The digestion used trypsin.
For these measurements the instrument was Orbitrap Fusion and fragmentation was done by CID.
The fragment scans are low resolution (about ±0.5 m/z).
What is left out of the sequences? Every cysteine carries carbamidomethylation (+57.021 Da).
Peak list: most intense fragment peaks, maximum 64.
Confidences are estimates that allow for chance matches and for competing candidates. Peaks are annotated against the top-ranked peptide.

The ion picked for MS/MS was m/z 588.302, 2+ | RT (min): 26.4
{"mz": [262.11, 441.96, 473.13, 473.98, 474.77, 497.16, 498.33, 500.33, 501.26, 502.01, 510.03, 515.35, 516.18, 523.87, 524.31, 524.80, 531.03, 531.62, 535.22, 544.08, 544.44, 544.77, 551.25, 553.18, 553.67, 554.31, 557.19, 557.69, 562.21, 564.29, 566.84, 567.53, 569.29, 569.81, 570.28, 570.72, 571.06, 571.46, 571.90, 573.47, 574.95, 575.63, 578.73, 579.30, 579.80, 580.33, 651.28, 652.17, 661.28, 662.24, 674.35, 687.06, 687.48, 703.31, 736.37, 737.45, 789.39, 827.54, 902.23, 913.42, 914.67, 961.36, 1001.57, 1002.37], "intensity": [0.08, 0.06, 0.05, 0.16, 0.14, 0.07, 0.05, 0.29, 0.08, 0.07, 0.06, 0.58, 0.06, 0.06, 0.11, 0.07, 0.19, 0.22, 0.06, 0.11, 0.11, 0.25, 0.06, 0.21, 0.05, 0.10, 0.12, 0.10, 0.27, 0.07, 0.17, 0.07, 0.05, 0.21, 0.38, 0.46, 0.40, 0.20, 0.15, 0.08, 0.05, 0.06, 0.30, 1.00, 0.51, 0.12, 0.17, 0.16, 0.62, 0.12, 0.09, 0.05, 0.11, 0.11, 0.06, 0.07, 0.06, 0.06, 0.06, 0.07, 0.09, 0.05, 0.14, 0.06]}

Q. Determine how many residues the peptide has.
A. It has 10 residues.

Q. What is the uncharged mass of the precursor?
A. By the relation M = (m/z − 1.00728) × 2, M is 1174.589 Da.

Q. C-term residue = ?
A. Arginine (R).

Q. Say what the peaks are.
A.
515.35,y4
516.18,y4 isotope
544.77,y9^2+
579.30,precursor-H2O^2+
661.28,b6
662.24,b6 isotope
687.48,y6
789.39,b7
1001.57,b9
1002.37,b9 isotope

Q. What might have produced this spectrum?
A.
#1 SNMRGDQLVR: 99%